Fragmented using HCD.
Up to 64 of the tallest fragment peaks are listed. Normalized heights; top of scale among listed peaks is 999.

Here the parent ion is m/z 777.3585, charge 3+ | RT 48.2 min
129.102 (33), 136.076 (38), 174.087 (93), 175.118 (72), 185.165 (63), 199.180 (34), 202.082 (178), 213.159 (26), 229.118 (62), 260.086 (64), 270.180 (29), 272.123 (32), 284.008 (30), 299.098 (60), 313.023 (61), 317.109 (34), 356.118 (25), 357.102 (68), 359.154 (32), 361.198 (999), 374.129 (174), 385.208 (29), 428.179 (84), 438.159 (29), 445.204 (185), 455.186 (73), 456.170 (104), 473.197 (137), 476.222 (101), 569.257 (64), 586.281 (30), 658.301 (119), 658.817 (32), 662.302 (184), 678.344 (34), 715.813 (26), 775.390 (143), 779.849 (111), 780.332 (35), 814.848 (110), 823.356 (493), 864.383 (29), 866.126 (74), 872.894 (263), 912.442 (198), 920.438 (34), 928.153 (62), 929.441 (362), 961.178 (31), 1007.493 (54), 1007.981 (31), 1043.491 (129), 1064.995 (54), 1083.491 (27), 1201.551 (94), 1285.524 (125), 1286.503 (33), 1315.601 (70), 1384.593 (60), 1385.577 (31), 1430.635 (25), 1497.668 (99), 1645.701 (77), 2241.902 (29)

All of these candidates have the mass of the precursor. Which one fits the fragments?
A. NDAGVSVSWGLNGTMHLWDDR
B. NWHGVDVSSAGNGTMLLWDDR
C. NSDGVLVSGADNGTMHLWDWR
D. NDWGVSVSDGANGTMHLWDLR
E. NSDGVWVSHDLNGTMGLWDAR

Candidate C. How many b and y ions match? 1 for A, 1 for B, 24 for C, 3 for D and 8 for E.

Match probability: 0.99
Fragment matches:
361.198: y2
823.356: y14^2
929.441: y16^2
872.894: y15^2
912.442: y6
445.204: a5
662.302: y4
202.082: b2
374.129: b4
775.390: y5
473.197: b5
1043.491: y7
658.301: y10^2
779.849: y13^2
814.848: y14-17^2
456.170: b5-17
476.222: y3
1201.551: y9
174.087: a2
1645.701: y14
455.186: b5-18
175.118: y1
1315.601: y10
357.102: b4-17
260.086: SDG internal
569.257: b6-17
185.165: VL-28 internal
299.098: b3-18
1064.995: y19^2
1007.493: y18^2
920.438: y16-18^2
317.109: b3
272.123: DGV internal
359.154: SDGV internal
586.281: b6
270.180: GVL internal
385.208: DGVL internal
864.383: y15-17^2
213.159: VL internal
715.813: y11^2
1430.635: y11
356.118: b4-18